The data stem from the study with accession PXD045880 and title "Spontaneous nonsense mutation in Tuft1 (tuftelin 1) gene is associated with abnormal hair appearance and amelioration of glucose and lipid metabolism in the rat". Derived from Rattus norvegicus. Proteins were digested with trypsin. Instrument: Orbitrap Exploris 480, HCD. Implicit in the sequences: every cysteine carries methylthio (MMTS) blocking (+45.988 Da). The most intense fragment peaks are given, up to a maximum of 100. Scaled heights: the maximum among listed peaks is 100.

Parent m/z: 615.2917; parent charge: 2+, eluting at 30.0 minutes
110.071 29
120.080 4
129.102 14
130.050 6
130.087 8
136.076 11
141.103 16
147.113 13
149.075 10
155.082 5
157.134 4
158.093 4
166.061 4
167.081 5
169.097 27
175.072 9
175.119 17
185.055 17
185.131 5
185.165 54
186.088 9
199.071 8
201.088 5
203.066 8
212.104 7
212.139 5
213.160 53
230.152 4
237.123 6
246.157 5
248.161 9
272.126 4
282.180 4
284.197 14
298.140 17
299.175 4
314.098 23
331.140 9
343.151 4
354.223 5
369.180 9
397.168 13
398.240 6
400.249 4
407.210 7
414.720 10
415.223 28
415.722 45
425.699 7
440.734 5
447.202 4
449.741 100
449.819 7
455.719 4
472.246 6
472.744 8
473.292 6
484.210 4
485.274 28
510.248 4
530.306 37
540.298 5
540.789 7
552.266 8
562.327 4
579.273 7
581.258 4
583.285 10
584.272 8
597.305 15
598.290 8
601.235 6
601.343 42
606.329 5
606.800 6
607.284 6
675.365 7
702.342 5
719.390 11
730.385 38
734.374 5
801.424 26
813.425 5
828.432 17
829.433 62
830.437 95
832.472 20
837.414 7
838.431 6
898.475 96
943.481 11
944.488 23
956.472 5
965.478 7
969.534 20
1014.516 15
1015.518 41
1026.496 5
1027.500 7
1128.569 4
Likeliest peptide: DSEPAEAGGIQR
Posterior probability: 99%
Modified residues: none
Calculated mass: 1228.5684 Da
Precursor mass error: +0.4 ppm
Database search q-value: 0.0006
Taxon: Rattus norvegicus
Residues whose order the peaks leave open: D1-S2, G8-Q11
Ion assignments:
158.093,y1-NH3
175.072,a2
175.119,y1
185.055,b2-H2O
186.088,int(AGG)
203.066,b2
272.126,int(AEA)
298.140,int(EPA)
314.098,b3-H2O
369.180,int(PAEA)
440.734,y9-H2O++
449.741,y9++
530.306,y5
601.343,y6
730.385,y7
801.424,y8
898.475,y9